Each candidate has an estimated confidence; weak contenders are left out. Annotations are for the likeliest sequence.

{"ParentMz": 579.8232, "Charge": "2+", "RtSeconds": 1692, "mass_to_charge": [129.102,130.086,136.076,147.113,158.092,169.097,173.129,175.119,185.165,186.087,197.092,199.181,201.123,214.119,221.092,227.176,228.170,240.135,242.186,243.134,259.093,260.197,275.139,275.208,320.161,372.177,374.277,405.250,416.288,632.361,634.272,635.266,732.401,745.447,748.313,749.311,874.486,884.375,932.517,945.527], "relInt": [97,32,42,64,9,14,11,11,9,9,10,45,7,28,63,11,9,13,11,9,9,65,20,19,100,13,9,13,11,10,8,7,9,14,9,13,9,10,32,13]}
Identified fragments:
mz,ion
147.113,y1
275.208,y2
374.277,y3
632.361,y5
745.447,y6
874.486,y7
945.527,y8
214.119,b2
129.102,y1-H2O
130.086,y1-NH3
197.092,b2-NH3
372.177,internal EIE
Candidates, best first:
* VNAEIEEVKK, 0.99
Mass error: +2.3 ppm
Bonds covered: 7 of 9
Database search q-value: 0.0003
From protein: Uncharacterized protein (TDE_1855, Q73LK7)
Organism: Treponema denticola
Observed mass: 1157.632 Da
Order not shown by the fragments: V1-N2

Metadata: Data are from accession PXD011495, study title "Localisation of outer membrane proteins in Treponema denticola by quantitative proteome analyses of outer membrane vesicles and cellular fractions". This sample is of Treponema denticola ATCC 35405 origin. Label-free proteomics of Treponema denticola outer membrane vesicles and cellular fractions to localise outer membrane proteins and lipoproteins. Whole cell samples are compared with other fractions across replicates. Digestion enzyme: trypsin. Which instrument and fragmentation? Q Exactive and HCD.